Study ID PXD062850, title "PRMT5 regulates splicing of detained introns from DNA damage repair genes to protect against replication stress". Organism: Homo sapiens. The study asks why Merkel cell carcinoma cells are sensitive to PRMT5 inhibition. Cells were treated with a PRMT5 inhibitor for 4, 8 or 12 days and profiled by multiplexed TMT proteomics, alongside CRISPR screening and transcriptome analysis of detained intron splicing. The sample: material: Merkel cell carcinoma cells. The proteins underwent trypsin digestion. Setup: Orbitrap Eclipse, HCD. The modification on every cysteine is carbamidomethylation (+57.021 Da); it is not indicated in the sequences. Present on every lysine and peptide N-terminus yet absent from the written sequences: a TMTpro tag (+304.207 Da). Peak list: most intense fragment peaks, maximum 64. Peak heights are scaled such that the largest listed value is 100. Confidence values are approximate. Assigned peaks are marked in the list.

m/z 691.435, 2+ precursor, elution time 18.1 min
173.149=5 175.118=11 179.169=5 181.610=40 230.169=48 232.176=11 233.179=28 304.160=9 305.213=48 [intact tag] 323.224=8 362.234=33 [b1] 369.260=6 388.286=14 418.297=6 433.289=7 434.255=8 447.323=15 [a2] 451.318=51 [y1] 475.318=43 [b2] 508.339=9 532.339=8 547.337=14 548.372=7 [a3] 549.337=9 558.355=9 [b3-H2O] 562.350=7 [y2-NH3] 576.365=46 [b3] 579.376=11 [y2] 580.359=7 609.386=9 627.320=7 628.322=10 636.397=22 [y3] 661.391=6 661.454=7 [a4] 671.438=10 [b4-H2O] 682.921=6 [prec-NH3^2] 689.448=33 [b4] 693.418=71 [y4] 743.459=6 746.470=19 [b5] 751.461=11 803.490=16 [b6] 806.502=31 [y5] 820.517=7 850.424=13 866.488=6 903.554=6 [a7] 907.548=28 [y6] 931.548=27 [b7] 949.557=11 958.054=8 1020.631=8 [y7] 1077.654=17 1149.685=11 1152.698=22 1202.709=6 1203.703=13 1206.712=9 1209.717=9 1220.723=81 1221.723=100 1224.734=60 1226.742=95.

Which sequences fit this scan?
1. GLTLGGQK, probability 0.99